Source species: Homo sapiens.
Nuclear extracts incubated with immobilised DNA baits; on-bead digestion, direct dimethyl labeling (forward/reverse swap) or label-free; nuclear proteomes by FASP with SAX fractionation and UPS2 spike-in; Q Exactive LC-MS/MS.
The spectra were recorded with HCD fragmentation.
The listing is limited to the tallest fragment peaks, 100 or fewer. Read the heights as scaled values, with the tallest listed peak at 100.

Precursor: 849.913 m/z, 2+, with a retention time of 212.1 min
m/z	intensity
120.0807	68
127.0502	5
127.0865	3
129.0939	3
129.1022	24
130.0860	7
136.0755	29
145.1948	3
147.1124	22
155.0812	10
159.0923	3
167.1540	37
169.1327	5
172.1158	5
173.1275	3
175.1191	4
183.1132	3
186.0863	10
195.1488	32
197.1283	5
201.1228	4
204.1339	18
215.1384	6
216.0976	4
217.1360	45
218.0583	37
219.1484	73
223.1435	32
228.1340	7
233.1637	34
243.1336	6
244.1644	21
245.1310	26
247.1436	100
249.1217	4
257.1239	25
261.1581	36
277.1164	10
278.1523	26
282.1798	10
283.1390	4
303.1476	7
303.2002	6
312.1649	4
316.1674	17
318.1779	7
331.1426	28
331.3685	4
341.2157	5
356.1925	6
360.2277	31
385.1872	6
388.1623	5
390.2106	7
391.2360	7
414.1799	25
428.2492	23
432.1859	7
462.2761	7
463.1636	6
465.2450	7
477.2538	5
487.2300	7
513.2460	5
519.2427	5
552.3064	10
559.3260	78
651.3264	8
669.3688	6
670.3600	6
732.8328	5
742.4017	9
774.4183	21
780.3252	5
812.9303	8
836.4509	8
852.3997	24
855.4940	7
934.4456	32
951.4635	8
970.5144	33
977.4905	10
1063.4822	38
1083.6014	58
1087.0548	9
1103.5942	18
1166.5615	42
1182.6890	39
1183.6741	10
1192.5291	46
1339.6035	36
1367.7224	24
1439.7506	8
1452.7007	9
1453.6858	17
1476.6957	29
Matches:
1) FVLFEEC[Carbamidomethyl]SQPALMK: 0.99
Formula: C77H119N17O22S2
Monoisotopic mass: 1697.8157 Da
Explained intensity: 38%
Cleavages seen: 11 of 13
Protein match: Citron Rho-interacting kinase (CIT, O14578)
Protein positions: 56-69
Protein's organism: Homo sapiens
Fragment matches:
* 147.11 = y1
* 278.15 = y2
* 391.24 = y3
* 462.28 = y4
* 559.33 = y5
* 774.42 = y7
* 934.45 = y8
* 1063.48 = y9
* 1192.53 = y10
* 1339.60 = y11
* 247.14 = b2
* 360.23 = b3
* 129.10 = y1-H2O
* 130.09 = y1-NH3
* 670.36 = y6-NH3
* 219.15 = a2
* 282.18 = internal PAL
* 316.17 = internal ALM
* 519.24 = internal LFEE
* 120.08 = imm. F